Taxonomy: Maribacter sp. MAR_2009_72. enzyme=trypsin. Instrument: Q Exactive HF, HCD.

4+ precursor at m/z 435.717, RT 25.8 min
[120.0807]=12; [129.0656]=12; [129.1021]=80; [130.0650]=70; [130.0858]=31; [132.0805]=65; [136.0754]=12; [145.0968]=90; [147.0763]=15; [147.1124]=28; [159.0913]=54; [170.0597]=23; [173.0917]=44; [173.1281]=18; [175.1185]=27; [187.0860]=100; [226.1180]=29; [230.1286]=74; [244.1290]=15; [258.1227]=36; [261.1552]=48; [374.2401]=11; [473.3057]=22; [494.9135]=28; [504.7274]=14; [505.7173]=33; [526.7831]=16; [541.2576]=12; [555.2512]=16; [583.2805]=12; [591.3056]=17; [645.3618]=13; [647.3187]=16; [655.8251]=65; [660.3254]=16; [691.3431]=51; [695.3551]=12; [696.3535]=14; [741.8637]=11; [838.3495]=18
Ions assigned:
m/z 147.1124: y1
m/z 261.1552: y2
m/z 374.2401: y3
m/z 473.3057: y4
m/z 645.3618: y6
m/z 526.7831: y9(2+)
m/z 591.3056: y10(2+)
m/z 655.8251: y11(2+)
m/z 691.3431: y12(2+)
m/z 741.8637: y13(2+)
m/z 494.9135: y13(3+)
m/z 258.1227: b2
m/z 129.1021: y1-H2O
m/z 130.0858: y1-NH3
m/z 244.1290: y2-NH3
m/z 647.3187: y11-NH3(2+)
m/z 230.1286: a2
m/z 145.0968: int(TA-CO)
m/z 173.0917: int(TA)
m/z 159.0913: W immonium
Candidate sequences:
  AWTAEENRHGDVLNK (near certain, 99%)
Modifications: none
Elemental formula: C74H114N24O25
Theoretical neutral mass: 1738.8387 Da
Share of listed intensity explained: 59%
Cleavages seen: 10 of 14
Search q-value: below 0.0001
Precursor neutral mass: 1738.839 Da